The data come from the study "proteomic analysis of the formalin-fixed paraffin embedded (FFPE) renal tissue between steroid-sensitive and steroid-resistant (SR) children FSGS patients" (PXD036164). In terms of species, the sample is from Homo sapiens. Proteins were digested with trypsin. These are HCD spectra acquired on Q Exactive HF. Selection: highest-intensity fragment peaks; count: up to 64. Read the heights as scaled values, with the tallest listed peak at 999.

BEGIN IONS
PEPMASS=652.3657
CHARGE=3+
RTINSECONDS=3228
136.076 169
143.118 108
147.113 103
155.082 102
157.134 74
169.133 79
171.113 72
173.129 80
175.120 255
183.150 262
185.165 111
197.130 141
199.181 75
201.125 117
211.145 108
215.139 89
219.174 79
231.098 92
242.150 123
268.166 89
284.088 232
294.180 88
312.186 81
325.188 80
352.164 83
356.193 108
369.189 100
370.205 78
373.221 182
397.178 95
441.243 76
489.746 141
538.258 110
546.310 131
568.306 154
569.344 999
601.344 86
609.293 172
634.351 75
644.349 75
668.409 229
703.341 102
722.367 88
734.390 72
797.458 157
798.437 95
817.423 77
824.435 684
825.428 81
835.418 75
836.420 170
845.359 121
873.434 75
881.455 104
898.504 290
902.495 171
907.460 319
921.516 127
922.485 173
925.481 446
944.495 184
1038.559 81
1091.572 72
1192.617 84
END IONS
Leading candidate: LQQAVM(diox)LGALTEVPVPTR
How sure: 0.90
Not ruled out: none in contention
Mods: dioxidation on M6
Monoisotopic mass: 1954.0557 Da
Matched intensity: 31%
Backbone bonds with an ion: 12 of 17
Protein: Electrogenic sodium bicarbonate cotransporter 1 (SLC4A4, Q9Y6R1)
Species: Homo sapiens
Precursor neutral mass: 1954.075 Da
Residues the ladder does not order: L1-Q2, V5-M6, L7-G8, P14-V15, P16-T17
Identified fragments:
175.120: y1+
242.150: b2+
294.180: int(PVP)
356.193: y3-NH3+
370.205: b3+
373.221: y3+
441.243: b4+
569.344: y5+
668.409: y6+
703.341: b6+
797.458: y7+
873.434: b8+
898.504: y8+
944.495: b9+